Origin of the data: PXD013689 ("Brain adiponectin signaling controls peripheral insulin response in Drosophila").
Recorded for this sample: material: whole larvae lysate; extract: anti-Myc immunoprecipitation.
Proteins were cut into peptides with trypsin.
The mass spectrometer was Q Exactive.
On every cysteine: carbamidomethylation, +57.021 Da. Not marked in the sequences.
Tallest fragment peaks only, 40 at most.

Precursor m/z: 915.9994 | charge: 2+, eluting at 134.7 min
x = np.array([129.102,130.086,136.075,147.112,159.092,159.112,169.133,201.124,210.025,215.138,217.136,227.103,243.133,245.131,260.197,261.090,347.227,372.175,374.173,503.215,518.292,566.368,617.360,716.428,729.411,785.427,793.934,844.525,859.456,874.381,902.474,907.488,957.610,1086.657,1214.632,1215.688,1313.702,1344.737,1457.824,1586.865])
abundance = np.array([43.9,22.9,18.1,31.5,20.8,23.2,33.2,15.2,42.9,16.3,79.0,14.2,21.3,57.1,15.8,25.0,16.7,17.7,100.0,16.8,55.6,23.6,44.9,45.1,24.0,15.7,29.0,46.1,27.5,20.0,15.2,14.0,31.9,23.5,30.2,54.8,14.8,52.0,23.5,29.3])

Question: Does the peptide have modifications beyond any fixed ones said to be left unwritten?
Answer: No, none to report.

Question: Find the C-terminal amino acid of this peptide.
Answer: Residue: lysine (K).

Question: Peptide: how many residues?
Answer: It has 16 residues.

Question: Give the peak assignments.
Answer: 129.10 y(1)-H2O+, 130.09 y(1)-NH3+, 147.11 y(1)+, 201.12 int SL, 215.14 int EL-CO, 217.14 a(2)+, 243.13 int EL, 245.13 b(2)+, 260.20 y(2)+, 261.09 int ME, 347.23 y(3)+, 372.18 int ELE, 374.17 b(3)+, 503.22 int MELE, 518.29 y(5)+, 617.36 y(6)+, 716.43 y(7)+, 729.41 y(13)++, 785.43 y(14)-NH3++, 793.93 y(14)++, 844.53 y(8)+, 859.46 y(15)++, 874.38 b(7)+, 907.49 p-NH3++, 957.61 y(9)+, 1086.66 y(10)+, 1214.63 b(10)+, 1215.69 y(11)+, 1313.70 b(11)+, 1344.74 y(12)+, 1457.82 y(13)+, 1586.87 y(14)+

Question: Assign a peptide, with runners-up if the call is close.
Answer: IMELEEELKVVGNSLK
P(correct): 0.99